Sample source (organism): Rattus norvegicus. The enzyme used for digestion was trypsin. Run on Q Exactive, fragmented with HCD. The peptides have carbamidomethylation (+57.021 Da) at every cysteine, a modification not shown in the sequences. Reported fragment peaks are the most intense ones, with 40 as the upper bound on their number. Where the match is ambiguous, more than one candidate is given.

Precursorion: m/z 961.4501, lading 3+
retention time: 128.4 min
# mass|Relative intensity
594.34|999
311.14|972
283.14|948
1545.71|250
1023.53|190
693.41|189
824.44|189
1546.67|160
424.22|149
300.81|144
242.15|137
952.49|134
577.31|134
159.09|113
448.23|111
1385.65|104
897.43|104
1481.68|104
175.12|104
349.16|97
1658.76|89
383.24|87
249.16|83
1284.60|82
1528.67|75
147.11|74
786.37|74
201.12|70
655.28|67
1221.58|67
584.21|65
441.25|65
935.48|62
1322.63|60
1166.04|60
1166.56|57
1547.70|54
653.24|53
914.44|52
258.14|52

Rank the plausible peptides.
* FYIQGGDWGSLICTNM(ox)AQMVPNHVK - very high, 99%

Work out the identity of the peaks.
147.11 = y1 | 159.09 = Imm-W | 201.12 = int SL | 242.15 = int IQ | 258.14 = int GSL | 283.14 = a2 | 311.14 = b2 | 349.16 = int PNH | 383.24 = y3 | 424.22 = b3 | 448.23 = int VPNH | 577.31 = y5-NH3 | 594.34 = y5 | 693.41 = y6 | 824.44 = y7 | 935.48 = y8-NH3 | 952.49 = y8 | 1023.53 = y9 | 1166.04 = y21(2+) | 1221.58 = y22-NH3(2+) | 1284.60 = y11 | 1385.65 = y12 | 1528.67 = y13-NH3 | 1545.71 = y13 | 1658.76 = y14

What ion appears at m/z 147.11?
Assignment for m/z 147.11: y1, i.e. the last residue (K), charge 1+.

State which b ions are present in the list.
b2 and b3.